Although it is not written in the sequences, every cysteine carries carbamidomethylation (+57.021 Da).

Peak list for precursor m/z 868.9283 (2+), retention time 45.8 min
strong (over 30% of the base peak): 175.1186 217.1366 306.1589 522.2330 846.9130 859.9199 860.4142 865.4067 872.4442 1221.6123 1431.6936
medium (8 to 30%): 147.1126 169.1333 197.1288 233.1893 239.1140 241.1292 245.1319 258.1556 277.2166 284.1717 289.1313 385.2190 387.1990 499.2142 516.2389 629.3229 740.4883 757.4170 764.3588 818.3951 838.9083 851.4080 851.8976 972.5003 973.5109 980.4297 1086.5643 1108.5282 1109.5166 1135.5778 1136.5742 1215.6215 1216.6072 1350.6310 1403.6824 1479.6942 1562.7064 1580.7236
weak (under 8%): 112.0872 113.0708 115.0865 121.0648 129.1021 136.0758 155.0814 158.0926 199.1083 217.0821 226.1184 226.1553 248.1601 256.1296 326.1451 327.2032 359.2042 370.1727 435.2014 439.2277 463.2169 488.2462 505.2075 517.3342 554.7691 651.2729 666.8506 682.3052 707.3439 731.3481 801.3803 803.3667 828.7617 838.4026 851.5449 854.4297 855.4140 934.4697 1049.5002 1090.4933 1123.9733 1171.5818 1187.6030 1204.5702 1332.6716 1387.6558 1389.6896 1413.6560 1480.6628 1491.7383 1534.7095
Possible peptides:
1. TREELKDTLESEMR (0.99)
Modifications: none; Molecular formula: C70H121N21O28S; Calculated monoisotopic mass: 1735.8411 Da; Mass error: +0.6 ppm; Share of listed intensity explained: 61%; Protein: DnaJ homolog subfamily C member 13 (DNAJC13, O75165); Position in protein: 780-793; Taxon: Homo sapiens; Neutral mass: 1735.842 Da; Stretches of unproven order: none
Ions assigned: 112.0872 [immonium R-NH3], 158.0926 [y(1)-NH3+], 175.1186 [y(1)+], 217.0821 [int DT], 241.1292 [b(2)-NH3+], 258.1556 [b(2)+], 289.1313 [y(2)-NH3+], 306.1589 [y(2)+], 359.2042 [a(3)+], 370.1727 [b(3)-NH3+], 387.1990 [b(3)+], 435.2014 [y(3)+], 488.2462 [a(4)+], 499.2142 [b(4)-NH3+], 505.2075 [y(4)-NH3+], 516.2389 [b(4)+], 522.2330 [y(4)+], 554.7691 [y(9)++], 629.3229 [b(5)+], 651.2729 [y(5)+], 707.3439 [b(12)-H2O++], 731.3481 [y(12)-H2O++], 757.4170 [b(6)+], 764.3588 [y(6)+], 818.3951 [y(13)++], 854.4297 [b(7)-H2O+], 855.4140 [b(7)-NH3+], 859.9199 [p-H2O++], 860.4142 [p-NH3++], 865.4067 [y(7)+], 872.4442 [b(7)+], 980.4297 [y(8)+], 1108.5282 [y(9)+], 1215.6215 [b(10)+], 1221.6123 [y(10)+], 1431.6936 [b(12)+], 1479.6942 [y(12)+]

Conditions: Biological source: Homo sapiens. The sample: clinical group: histologically normal; time: adult; material: B cells; extract: basic reversed-phase peptide fractionation; method: basic reversed-phase fractionation, LTQ Orbitrap Elite; fraction: 18. The digestion used trypsin. Fragmentation = HCD.